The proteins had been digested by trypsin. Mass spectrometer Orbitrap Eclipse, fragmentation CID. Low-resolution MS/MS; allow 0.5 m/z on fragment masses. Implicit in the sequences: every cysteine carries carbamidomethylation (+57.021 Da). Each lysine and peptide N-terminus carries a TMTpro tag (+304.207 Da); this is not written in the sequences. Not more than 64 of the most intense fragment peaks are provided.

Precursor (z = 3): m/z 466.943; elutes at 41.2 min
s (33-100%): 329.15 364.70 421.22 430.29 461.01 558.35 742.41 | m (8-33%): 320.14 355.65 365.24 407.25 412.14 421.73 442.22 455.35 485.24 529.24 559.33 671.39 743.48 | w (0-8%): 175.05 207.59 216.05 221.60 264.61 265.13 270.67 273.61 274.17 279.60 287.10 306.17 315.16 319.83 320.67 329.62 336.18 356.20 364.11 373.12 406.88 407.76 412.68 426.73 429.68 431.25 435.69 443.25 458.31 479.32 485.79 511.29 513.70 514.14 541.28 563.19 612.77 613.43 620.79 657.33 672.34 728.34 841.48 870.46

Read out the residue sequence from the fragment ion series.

The precursor ion at m/z 466.943 carries charge 3+, so its neutral mass is 1397.807 Da.

y series, C-terminal residue first, counted from water plus a proton (19.018):
y1 175.05: +156.03 = R
y2 274.17: +99.12 = V
y ion 430.29: +156.12 = possibly R, or G + V
y ion 558.35: +128.06 = Q
y ion 671.39: +113.04 = L/I
y ion 742.41: +71.02 = A
y ion 870.46: +128.05 = Q
MH+ - last y ion: 528.35 = possibly H + S, after taking off the terminal +304.21

Here is the b series, read from the N-terminus and starting from a proton (1.007):
b1 442.22: +441.21 = H with the terminal +304.21
b2 529.24: +87.02 = S
b3 657.33: +128.09 = Q
b4 728.34: +71.01 = A
b5 841.48: +113.14 = L/I

What the steps support is HSQALQ[156.12 Da]VR; they leave the rest open. L = Leu or Ile.

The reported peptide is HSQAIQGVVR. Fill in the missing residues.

156.12: GV, 156.090 by calculation
The whole peptide comes to 1397.806 Da, against 1397.807 measured.

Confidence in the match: 99%
Fragment matches: y1 = 175.05, y2 = 274.17, y5++ = 279.60, b3++ = 329.15, y6++ = 336.18, b4-H2O++ = 355.65, b4++ = 364.70, y4-H2O or b5-H2O++ = 412.14, b5++ = 421.22, y4 = 430.29, y4 iso1 = 431.25, y8++ = 435.69, b1 = 442.22, b1 iso1 = 443.25, prec-H2O+++ = 461.01, y9++ = 479.32, b6++ = 485.24, b2-H2O = 511.29, b2 = 529.24, y5 = 558.35, y5 iso1 = 559.33, b3 = 657.33, y6 = 671.39, y6 iso1 = 672.34, b4 = 728.34, y7 = 742.41, y7 iso1 = 743.48, b5 = 841.48, y8 = 870.46